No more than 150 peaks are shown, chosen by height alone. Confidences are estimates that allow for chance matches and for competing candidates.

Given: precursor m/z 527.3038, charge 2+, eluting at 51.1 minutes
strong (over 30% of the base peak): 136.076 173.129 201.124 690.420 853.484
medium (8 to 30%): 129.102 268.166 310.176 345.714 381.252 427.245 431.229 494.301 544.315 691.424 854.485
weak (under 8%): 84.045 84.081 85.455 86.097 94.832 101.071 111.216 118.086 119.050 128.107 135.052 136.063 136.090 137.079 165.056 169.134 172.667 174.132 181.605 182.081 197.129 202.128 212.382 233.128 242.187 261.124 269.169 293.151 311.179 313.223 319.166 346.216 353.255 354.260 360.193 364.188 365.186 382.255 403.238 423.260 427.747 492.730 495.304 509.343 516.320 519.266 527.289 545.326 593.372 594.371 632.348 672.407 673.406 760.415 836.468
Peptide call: TVYPVAIKY - 0.99
Modified residues: none
Formula: C52H80N10O13
Mass error: +2.3 ppm
Matched intensity: 81%
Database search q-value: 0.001
Protein: Glycerol-3-phosphate acyltransferase 4 (GPAT4, Q86UL3)
Protein positions: 344-352
Annotated peaks: [(84.081, "Imm-K-NH3"), (86.097, "Imm-L/I"), (136.076, "Imm-Y"), (137.079, "Imm-Y isotope"), (169.134, "internal-PV-CO"), (173.129, "a2"), (174.132, "a2 isotope"), (182.081, "y1"), (197.129, "internal-PV"), (201.124, "b2"), (202.128, "b2 isotope"), (233.128, "internal-YP-CO"), (242.187, "internal-IK"), (261.124, "internal-YP"), (268.166, "internal-PVA"), (269.169, "internal-PVA isotope"), (293.151, "y2-NH3"), (310.176, "y2"), (311.179, "y2 isotope"), (313.223, "internal-AIK"), (345.714, "y6++"), (346.216, "y6++ isotope"), (360.193, "internal-VYP"), (364.188, "b3"), (381.252, "internal-PVAI"), (382.255, "internal-PVAI isotope"), (423.260, "y3"), (427.245, "y7++"), (427.747, "y7++ isotope"), (431.229, "internal-YPVA"), (494.301, "y4"), (495.304, "y4 isotope"), (509.343, "internal-PVAIK"), (593.372, "y5"), (594.371, "y5 isotope"), (690.420, "y6"), (691.424, "y6 isotope"), (853.484, "y7"), (854.485, "y7 isotope")]

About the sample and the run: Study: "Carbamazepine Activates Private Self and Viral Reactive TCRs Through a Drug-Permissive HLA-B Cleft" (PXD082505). The sample derives from Homo sapiens. Sample conditions: strain: 721.221 B-lymphoblastoid cell line (monoallelic HLA); material: cells; genotype: HLA-B*15:02; treatment: no drug; extract: HLA class I-bound peptides (W6/32 immunoprecipitation, acid elution). These peptides were analyzed without prior protease digestion. These are HCD spectra acquired on Orbitrap Fusion.